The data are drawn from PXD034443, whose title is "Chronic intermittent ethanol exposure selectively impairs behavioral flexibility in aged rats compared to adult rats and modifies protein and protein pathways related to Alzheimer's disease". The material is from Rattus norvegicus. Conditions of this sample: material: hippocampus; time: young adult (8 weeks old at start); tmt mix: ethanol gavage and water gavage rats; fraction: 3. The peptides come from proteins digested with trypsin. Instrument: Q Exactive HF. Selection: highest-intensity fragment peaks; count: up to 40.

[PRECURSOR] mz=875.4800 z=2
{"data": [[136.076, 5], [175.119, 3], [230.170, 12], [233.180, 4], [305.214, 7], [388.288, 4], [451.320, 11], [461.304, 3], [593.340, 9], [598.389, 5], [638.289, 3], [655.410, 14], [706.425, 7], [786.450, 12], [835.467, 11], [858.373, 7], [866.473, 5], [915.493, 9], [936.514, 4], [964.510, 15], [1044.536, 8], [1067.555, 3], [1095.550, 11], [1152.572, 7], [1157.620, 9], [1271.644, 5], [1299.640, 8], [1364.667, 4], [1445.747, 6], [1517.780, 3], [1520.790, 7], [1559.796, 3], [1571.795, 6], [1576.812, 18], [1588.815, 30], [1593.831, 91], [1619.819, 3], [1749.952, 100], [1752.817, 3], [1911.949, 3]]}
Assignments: 1749.952: p; 964.510: b5; 655.410: y3; 786.450: y4; 835.467: b4; 451.320: y1; 1095.550: b6; 1157.620: y7; 593.340: b2; 915.493: y5; 1299.640: b8; 1044.536: y6; 1152.572: b7; 706.425: b3; 305.214: cleaved tag; 598.389: y2; 866.473: p-H2O²⁺; 1271.644: a8; 936.514: a5; 1067.555: a6
Hits:
#1 C(cam)K(tmtpro)LEEMGFK(tmtpro) (confidence 0.99)
Mods: carbamidomethylation on C1, a TMTpro tag on K2 and a TMTpro tag on K9; Chemical formula: C65[13C]14H130N14[15N]4O21S2; Monoisotopic mass: 1748.9450 Da; Error: +0.2 ppm; Bond coverage: 7 of 8; Observed mass: 1748.945 Da; Residues the ladder does not order: C1-K2